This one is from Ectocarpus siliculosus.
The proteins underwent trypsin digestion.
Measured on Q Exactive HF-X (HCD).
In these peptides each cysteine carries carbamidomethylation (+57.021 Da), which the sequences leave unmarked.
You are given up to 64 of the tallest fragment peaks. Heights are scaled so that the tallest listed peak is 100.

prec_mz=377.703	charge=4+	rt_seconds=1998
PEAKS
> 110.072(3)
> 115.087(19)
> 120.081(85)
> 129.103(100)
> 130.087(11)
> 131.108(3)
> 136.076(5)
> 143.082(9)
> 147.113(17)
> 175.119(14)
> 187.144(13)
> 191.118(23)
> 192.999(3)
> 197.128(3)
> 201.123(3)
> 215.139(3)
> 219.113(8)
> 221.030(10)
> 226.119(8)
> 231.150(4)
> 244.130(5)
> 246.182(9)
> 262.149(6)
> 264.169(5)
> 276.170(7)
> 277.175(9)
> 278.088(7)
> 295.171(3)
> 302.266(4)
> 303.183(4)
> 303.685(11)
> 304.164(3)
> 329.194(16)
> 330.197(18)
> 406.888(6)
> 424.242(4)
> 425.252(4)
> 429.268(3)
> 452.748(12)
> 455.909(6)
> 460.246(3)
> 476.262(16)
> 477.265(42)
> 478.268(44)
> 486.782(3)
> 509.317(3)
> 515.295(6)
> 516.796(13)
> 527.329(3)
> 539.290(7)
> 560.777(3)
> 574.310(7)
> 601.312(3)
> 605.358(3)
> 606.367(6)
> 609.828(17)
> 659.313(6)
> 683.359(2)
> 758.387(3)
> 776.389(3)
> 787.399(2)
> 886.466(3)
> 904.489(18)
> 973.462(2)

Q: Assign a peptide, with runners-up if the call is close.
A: AAFADKPFREEVK
Estimated confidence: 99%

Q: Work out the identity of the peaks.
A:
a2	115.087
imm(F)	120.081
y1-H2O	129.103
y1-NH3	130.087
b2	143.082
y1	147.113
y2	246.182
y10 3+	406.888
y7 2+	452.748
y11 3+	455.909
y8 2+	516.796
y9 2+	574.310
y10-NH3 2+	601.312
y10 2+	609.828
internal-PFREE	659.313
y11 2+	683.359
internal-PFREEV	758.387
y7	904.489

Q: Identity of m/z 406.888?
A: m/z 406.888 is due to y10 3+, that is, the last 10 residues (ADKPFREEVK), charge 3+.